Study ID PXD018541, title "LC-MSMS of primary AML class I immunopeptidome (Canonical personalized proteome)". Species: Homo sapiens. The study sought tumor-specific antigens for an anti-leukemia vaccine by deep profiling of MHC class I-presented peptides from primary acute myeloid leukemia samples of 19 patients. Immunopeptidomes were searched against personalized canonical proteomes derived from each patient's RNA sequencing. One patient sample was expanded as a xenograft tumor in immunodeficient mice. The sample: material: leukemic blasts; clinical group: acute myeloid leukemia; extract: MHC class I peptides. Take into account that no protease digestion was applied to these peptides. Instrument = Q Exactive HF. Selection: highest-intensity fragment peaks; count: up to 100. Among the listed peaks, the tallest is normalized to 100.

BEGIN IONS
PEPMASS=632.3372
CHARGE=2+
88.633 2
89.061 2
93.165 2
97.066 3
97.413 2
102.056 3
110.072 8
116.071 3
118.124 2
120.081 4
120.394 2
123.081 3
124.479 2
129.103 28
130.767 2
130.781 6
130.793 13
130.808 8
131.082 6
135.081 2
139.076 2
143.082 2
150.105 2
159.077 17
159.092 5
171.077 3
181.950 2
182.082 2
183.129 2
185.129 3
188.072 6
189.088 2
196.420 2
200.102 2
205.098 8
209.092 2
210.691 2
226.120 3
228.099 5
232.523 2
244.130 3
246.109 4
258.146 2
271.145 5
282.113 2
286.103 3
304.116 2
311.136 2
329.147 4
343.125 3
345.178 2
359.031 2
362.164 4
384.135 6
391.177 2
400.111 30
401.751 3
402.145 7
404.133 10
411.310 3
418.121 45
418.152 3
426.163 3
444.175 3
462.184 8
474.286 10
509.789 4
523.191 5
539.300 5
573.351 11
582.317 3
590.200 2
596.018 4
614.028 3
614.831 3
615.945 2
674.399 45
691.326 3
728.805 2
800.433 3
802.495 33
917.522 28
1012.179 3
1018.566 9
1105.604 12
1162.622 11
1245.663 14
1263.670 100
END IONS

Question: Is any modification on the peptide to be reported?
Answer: No reportable modification.

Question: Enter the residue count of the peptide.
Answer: A total of 11 residues.

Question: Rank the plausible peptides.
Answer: TGSTDKTVRLW (prob. 99%)

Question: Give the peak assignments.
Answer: a2+ (131.082); b2+ (159.077); imm(W) (159.092); y1+ (205.098); b3-H2O+ (228.099); b3+ (246.109); int(STD-H2O) (286.103); int(STD) (304.116); b4-H2O+ (329.147); int(TDK) (345.178); y6++ (401.751); b5-H2O+ (444.175); b5+ (462.184); y3+ (474.286); y8++ (509.789); y4+ (573.351); y5+ (674.399); b7+ (691.326); y6+ (802.495); y7+ (917.522); y8+ (1018.566); y9+ (1105.604); y10+ (1162.622); p+ (1263.670)